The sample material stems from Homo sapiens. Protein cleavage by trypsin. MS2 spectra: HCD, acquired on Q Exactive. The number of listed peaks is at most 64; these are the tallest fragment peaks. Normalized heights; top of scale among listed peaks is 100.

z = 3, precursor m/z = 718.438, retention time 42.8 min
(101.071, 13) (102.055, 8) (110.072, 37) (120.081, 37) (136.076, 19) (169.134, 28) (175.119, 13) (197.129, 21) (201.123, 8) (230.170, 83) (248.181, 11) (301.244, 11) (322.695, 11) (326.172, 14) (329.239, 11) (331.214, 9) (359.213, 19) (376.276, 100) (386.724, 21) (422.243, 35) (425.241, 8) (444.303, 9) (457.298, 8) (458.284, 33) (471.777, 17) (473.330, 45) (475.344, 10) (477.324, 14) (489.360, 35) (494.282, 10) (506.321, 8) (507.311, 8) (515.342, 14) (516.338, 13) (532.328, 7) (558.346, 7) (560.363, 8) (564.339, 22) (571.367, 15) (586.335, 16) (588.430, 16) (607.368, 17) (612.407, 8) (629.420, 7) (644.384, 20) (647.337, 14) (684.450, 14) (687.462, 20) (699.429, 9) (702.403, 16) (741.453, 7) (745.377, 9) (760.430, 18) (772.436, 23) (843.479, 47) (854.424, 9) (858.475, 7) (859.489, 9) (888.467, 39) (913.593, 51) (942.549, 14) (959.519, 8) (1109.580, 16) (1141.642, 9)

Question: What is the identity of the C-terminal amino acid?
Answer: Lysine, written K.

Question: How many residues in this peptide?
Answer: Residues: 17.

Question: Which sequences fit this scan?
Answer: {"[+229.1629]-TIAEQAVAAGVPVEVIK[+229.1629]": "99%"}

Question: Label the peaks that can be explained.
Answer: 101.071 -> Imm-Q | 102.055 -> Imm-E | 230.170 -> tag ion | 326.172 -> int. PVE | 331.214 -> b1 | 376.276 -> y1 | 425.241 -> int. VPVE | 444.303 -> b2 | 457.298 -> y6^2+ | 489.360 -> y2 | 515.342 -> b3 | 588.430 -> y3 | 644.384 -> b4 | 772.436 -> b5 | 843.479 -> b6 | 913.593 -> y6 | 942.549 -> b7 | 1141.642 -> b10